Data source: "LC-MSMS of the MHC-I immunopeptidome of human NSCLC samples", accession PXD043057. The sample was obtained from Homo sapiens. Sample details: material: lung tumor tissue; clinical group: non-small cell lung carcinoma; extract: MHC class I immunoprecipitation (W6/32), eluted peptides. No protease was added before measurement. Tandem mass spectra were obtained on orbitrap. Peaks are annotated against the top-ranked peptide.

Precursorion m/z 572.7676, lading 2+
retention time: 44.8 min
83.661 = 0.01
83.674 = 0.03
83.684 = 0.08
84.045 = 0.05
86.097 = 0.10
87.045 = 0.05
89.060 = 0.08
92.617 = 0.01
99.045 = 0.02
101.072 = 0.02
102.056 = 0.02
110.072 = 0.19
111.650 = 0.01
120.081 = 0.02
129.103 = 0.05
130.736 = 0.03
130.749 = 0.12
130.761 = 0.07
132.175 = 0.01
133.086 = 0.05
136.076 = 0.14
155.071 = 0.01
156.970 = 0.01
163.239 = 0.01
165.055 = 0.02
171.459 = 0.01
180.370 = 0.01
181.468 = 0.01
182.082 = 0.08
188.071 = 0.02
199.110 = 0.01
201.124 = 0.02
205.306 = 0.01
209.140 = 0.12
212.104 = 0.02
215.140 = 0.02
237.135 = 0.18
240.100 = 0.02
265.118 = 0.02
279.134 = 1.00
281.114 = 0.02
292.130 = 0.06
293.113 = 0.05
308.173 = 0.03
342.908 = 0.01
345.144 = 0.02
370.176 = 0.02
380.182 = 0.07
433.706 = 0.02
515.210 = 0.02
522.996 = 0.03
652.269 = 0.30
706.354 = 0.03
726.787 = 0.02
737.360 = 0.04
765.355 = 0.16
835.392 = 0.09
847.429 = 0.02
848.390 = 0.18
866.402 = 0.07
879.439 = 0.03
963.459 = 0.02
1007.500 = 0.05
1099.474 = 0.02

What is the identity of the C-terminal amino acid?
Residue: tyrosine (Y).

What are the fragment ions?
y1 = 182.082, y2 = 279.134, y3 = 380.182, b2 = 237.135, b3 = 308.173, b6 = 652.269, b7 = 765.355, b8 = 866.402, b8++ = 433.706, b9 = 963.459, b8-H2O = 848.390, a2 = 209.140, a7 = 737.360, int. TP = 199.110, int. IT = 215.140, imm(L/I) = 86.097, imm(H) = 110.072, imm(Y) = 136.076

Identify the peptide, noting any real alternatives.
1. HVADNDITPY | firm

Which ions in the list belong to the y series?
y1, y2 and y3.

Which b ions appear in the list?
b2, b3, b6, b7, b8 and b9.

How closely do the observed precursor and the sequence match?
The calculated m/z comes out at 572.7671, for an error of +0.9 ppm.